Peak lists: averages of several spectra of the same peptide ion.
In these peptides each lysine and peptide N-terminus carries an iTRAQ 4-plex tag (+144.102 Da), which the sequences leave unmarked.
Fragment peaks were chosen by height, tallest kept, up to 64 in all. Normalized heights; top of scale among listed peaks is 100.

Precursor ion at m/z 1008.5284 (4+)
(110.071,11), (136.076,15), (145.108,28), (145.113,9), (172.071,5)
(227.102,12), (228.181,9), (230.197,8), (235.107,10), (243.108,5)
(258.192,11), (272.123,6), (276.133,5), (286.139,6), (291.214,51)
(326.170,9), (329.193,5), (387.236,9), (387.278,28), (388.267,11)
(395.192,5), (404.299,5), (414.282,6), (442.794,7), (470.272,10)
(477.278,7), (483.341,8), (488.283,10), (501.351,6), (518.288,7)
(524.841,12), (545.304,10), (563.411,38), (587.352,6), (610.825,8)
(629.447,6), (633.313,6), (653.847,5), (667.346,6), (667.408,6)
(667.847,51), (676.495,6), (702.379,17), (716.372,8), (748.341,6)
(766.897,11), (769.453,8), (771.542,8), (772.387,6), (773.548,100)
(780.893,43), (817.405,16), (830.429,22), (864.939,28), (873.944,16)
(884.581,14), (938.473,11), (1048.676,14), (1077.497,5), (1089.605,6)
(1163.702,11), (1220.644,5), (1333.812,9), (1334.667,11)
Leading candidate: IETVDDKMNPEVSFVGNQSDGFGLDFQPIKK (confidence 99%)
PTMs: only the fixed ones
Calculated monoisotopic mass: 4030.0845 Da
Peak labels: 145.108 cleaved tag, 172.071 internal GN, 227.102 internal PE, 230.197 a1, 235.107 internal SF, 243.108 internal NQ, 258.192 b1, 276.133 internal FQ, 286.139 internal GLD, 291.214 y1, 326.170 internal PEV, 387.236 b2, 387.278 y4^2, 442.794 y5-NH3^2, 470.272 b3-H2O, 483.341 internal PIK, 488.283 b3, 518.288 internal KMN, 524.841 y6^2, 545.304 b7^2, 563.411 y2, 587.352 b4, 610.825 b8^2, 633.313 internal DKMN, 667.408 y9^2, 667.847 b9^2, 676.495 y3, 702.379 b5, 716.372 b10^2, 769.453 y11^2, 772.387 b11-NH3^2, 773.548 y4, 780.893 b11^2, 817.405 b6, 830.429 b12^2, 864.939 b13-H2O^2, 873.944 b13^2, 884.581 y5-NH3, 938.473 b14-H2O^2, 1048.676 y6, 1089.605 b7, 1163.702 y7, 1220.644 b8, 1333.812 y9

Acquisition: Sample organism: Plasmodium falciparum. MS2 fragmentation method: HCD.